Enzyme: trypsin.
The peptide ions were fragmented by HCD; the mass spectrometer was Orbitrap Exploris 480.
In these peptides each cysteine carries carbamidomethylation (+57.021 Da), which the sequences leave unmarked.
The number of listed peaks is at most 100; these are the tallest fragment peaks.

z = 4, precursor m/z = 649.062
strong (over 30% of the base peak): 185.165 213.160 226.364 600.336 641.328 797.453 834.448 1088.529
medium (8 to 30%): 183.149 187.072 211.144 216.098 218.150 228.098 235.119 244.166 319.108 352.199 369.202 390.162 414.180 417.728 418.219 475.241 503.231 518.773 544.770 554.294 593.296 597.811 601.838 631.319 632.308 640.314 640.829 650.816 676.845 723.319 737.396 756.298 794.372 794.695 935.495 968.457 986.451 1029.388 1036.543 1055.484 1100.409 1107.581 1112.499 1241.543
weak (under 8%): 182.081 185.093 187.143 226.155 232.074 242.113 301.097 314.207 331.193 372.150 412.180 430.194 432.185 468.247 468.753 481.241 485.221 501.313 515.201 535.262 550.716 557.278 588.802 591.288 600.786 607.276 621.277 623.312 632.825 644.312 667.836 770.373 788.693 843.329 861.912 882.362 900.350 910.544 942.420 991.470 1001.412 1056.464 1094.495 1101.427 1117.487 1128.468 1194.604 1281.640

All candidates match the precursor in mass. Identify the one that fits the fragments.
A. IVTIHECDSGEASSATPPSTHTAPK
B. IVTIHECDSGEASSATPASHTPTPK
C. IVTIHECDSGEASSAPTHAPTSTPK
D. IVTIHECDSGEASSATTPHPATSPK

It's D: IVTIHECDSGEASSATTPHPATSPK. How many b and y ions does each candidate match? 20 for A, 20 for B, 18 for C and 24 for D.

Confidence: very high, 99%
Peak assignments: y2 = 244.166; y6 = 600.336; y7 = 737.396; y7²⁺ = 369.202; y8 = 834.448; y8²⁺ = 417.728; y9 = 935.495; y9²⁺ = 468.247; y10 = 1036.543; y10²⁺ = 518.773; y11 = 1107.581; y11²⁺ = 554.294; y12 = 1194.604; y12²⁺ = 597.811; y13 = 1281.640; y13²⁺ = 641.328; y14²⁺ = 676.845; b2 = 213.160; b3 = 314.207; b8 = 968.457; b9 = 1055.484; b10 = 1112.499; b11 = 1241.543; b11²⁺ = 621.277; y2-H2O = 226.155; y12-H2O²⁺ = 588.802; y14-H2O²⁺ = 667.836; b10-H2O = 1094.495; a2 = 185.165; int(SP) = 185.093; int(GE) = 187.072; int(PH) = 235.119; int(TIH) = 352.199; int(TIHE) = 481.241; int(PHPATS) = 591.288; y9²⁺ iso1 = 468.753